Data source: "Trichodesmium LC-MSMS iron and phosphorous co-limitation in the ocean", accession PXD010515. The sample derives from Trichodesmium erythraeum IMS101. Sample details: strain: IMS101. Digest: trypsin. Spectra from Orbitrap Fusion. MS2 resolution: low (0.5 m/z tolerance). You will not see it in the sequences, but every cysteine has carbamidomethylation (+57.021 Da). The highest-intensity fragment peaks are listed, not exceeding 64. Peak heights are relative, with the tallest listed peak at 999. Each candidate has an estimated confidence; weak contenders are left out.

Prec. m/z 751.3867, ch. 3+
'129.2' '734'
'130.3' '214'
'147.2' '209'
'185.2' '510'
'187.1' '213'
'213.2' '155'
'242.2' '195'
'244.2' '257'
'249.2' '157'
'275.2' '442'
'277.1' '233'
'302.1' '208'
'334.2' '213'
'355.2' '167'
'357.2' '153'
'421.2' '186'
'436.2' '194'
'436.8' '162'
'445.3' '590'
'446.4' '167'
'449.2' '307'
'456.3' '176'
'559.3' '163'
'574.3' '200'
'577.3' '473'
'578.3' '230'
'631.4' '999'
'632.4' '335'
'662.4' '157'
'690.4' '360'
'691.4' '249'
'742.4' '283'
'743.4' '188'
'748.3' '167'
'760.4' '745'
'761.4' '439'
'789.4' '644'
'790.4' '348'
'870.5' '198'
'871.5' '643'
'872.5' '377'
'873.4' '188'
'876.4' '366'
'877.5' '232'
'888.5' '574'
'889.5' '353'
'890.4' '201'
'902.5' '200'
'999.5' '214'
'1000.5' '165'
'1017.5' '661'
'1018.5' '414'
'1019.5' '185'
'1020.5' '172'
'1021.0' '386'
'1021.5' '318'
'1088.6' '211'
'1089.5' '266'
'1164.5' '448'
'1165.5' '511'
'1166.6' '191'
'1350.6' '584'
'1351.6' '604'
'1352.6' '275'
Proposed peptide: VLKDEGFIGEFEQEGEGIKK 99%
PTMs: none
Calculated monoisotopic mass: 2251.1372 Da
Precursor mass error: +0.5 ppm
Backbone bonds with an ion: 13 of 19
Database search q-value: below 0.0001
Source protein: Small ribosomal subunit protein uS8 (rpsH, Q110C0)
Measured neutral mass: 2251.138 Da
Order taken from the database: V1-L2, K3-D4, E5-F7, G9-E10, G17-I18
Explained peaks:
ion	m/z
y1	147.2
y2	275.2
y4	445.3
y5	574.3
y6	631.4
y7	760.4
y8	888.5
y9	1017.5
y10	1164.5
y12	1350.6
y18^2	1021.0
b2	213.2
b4	456.3
b7	789.4
b8	902.5
b10	1088.6
y1-H2O	129.2
y7-H2O	742.4
y8-H2O	870.5
y8-NH3	871.5
y9-H2O	999.5
a2	185.2
y4 iso1	446.4
y6 iso1	632.4
y7 iso1	761.4
b7 iso1	790.4
y8-NH3 iso1	872.5
y8 iso1	889.5
y9 iso1	1018.5
y12 iso1	1351.6